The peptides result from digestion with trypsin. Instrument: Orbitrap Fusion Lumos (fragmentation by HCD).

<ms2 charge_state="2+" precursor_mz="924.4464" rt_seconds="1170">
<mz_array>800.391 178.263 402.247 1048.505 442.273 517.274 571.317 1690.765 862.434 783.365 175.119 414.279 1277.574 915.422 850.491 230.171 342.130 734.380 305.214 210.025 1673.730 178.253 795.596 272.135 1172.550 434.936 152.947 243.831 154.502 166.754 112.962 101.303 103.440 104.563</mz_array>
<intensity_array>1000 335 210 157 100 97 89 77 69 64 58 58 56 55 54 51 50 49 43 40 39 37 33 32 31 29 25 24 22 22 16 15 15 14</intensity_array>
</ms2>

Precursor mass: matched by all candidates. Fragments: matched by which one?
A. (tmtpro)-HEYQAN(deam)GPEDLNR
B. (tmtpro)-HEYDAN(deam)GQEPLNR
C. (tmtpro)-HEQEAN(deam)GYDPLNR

Answer: A, (tmtpro)-HEYQAN(deam)GPEDLNR. The number of matched b and y ions is 11 for A, 6 for B and 5 for C.

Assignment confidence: very strong, 99%
Annotated peaks:
175.119  y1
272.135  y2-17
305.214  intact tag
342.130  PED internal
402.247  y3
414.279  a1
442.273  b1
517.274  y4
571.317  b2
734.380  b3
783.365  y7-17
800.391  y7
862.434  b4
915.422  y8
1048.505  b6
1277.574  y11